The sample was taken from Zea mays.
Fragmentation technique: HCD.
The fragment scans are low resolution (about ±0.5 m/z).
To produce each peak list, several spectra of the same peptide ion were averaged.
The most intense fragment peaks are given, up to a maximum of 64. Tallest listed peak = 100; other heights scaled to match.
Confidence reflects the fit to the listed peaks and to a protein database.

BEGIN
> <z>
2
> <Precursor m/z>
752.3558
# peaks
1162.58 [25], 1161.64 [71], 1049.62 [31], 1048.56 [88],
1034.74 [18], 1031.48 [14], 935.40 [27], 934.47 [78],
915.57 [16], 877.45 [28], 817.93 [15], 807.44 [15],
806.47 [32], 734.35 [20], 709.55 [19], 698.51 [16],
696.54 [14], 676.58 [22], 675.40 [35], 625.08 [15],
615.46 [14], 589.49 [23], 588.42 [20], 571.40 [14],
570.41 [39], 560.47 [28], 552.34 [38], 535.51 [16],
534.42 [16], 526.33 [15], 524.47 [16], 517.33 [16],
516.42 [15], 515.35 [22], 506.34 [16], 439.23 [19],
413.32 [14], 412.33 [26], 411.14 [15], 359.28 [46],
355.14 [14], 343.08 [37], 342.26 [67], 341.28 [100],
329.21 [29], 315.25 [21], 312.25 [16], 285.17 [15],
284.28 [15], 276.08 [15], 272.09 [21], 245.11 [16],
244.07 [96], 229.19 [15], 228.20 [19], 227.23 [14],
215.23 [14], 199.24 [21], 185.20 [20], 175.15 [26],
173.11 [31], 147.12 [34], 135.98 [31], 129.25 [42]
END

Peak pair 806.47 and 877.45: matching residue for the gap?
A difference of 70.98 is observed; it matches alanine (A), residue mass 71.04.

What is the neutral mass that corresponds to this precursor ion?
1502.697 Da, from (m/z − 1.00728) × 2.

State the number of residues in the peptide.
15 residues long.

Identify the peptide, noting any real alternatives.
DGAVLNGAMC[Carbamidomethyl]GVSPR
Posterior probability: 99%

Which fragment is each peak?
341.28 y3-H2O | 244.07 b3 | 1048.56 y10 | 934.47 y9 | 1161.64 y11 | 359.28 y3 | 570.41 b6 | 552.34 b6-H2O | 675.40 y6 | 806.47 y7 | 1049.62 y10+i | 173.11 b2 | 877.45 y8 | 935.40 y9+i | 175.15 y1 | 1162.58 y11+i | 515.35 y5 | 272.09 y2 | 315.25 a4 | 439.23 y8^2 or b5-NH3 | 698.51 b8 | 807.44 y7+i | 1031.48 y10-NH3 | 571.40 b6+i

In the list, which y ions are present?
y1, y2, y3, y5, y6, y7, y8, y9, y10 and y11.